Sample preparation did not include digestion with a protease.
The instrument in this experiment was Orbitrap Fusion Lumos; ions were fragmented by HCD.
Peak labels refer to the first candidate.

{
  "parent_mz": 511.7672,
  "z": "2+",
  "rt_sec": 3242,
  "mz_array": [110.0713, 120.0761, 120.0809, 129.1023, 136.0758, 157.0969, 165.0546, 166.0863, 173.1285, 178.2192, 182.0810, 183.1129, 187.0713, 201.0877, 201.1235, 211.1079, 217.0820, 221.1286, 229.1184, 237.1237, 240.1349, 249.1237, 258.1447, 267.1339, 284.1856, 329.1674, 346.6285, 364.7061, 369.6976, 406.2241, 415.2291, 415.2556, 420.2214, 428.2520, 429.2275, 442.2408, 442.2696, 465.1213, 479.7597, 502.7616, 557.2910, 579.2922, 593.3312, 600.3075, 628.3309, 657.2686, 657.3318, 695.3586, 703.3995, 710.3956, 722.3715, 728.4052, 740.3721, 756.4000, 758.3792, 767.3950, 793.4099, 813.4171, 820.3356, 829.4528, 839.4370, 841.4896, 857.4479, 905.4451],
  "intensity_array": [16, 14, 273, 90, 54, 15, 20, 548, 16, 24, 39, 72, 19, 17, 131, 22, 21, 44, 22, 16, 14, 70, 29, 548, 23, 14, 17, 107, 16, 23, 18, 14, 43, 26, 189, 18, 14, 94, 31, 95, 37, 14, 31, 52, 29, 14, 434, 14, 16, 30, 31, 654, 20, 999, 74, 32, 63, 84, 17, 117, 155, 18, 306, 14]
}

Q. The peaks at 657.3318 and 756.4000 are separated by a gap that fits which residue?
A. A gap of 99.0682 fits valine (V), residue mass 99.0684.

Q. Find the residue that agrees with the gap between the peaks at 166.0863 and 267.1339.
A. The two peaks differ by 101.0476; this matches threonine (T), residue mass 101.0477.

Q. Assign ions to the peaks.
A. [(166.0863, "y1"), (267.1339, "y2"), (442.2408, "b4"), (600.3075, "b6"), (657.3318, "b7"), (329.1674, "b7(2+)"), (756.4000, "b8"), (857.4479, "b9"), (429.2275, "b9(2+)"), (249.1237, "y2-H2O"), (369.6976, "b8-H2O(2+)"), (839.4370, "b9-H2O"), (420.2214, "b9-H2O(2+)"), (728.4052, "a8"), (829.4528, "a9"), (502.7616, "p-H2O(2+)"), (129.1023, "internal-GV-CO"), (157.0969, "internal-GV"), (173.1285, "internal-VT-CO"), (183.1129, "internal-VT-H2O"), (187.0713, "internal-DA"), (201.1235, "internal-VT"), (240.1349, "internal-GVT-H2O"), (258.1447, "internal-GVT"), (120.0809, "immonium F")]

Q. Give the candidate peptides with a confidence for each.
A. GLRDASGVTF
Probability correct: 99%

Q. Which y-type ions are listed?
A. y1 and y2.

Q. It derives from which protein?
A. Immunoglobulin heavy constant alpha 1 (IGHA1, P01876), residues 151 to 160.

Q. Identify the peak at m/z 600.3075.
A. Peak m/z 600.3075 -> b6: the first 6 residues (GLRDAS), charge 1+.